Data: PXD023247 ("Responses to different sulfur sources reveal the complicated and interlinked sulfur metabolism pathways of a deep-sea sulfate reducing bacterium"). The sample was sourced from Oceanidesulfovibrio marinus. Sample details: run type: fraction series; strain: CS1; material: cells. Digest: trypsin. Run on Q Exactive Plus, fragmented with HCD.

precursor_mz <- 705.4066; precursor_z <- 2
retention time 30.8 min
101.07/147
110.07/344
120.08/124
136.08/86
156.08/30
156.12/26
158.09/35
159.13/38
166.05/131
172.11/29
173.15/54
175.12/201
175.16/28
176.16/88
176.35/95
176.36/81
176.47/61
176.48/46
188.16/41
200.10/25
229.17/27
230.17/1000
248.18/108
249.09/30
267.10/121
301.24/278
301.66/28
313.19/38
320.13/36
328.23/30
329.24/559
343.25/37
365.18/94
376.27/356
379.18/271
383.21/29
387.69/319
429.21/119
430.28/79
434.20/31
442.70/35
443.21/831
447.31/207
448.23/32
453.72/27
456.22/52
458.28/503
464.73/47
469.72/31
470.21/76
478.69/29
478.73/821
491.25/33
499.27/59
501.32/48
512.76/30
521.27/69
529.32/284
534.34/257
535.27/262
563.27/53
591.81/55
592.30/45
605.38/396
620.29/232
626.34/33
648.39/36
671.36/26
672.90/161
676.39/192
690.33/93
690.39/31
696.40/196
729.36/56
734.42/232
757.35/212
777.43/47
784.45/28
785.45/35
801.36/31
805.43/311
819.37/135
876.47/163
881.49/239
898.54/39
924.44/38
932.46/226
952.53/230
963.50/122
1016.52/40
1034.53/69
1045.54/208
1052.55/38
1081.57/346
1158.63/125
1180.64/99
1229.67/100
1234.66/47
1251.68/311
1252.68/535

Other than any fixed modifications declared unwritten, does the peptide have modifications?
Yes, the following: a TMT 6/10/11-plex tag on the N-terminus and a TMT 6/10/11-plex tag on K9.

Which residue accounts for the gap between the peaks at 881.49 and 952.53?
The step is 71.04; alanine (A) has residue mass 71.04 and matches it.

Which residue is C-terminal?
Lysine (K)

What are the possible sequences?
(tmt)-VEAFEASAK(tmt)
Posterior probability: 99%
Next best: n/a

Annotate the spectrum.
{"120.08": "immonium F", "230.17": "tag ion", "301.24": "a(1)", "329.24": "b(1)", "376.27": "y(1)", "430.28": "a(2)", "447.31": "y(2)", "458.28": "b(2)", "501.32": "a(3)", "529.32": "b(3)", "534.34": "y(3)", "605.38": "y(4)", "648.39": "a(4)", "676.39": "b(4)", "696.40": "precursor-18(2+)", "734.42": "y(5)", "777.43": "a(5)", "805.43": "b(5)", "876.47": "b(6)", "881.49": "y(6)", "952.53": "y(7)", "963.50": "b(7)", "1016.52": "b(8)-18", "1034.53": "b(8)", "1081.57": "y(8)"}
Likely also present: (tmt)-C(cam)TEHQALLLENQSWR (3+, m/z 705.36): y(1) 175.12, y(3) 448.23, b(2) 491.25, b(3) 620.29, y(5) 690.33, b(4) 757.35, y(6) 819.37, y(7) 932.46, y(8) 1045.54, y(9) 1158.63, y(10) 1229.67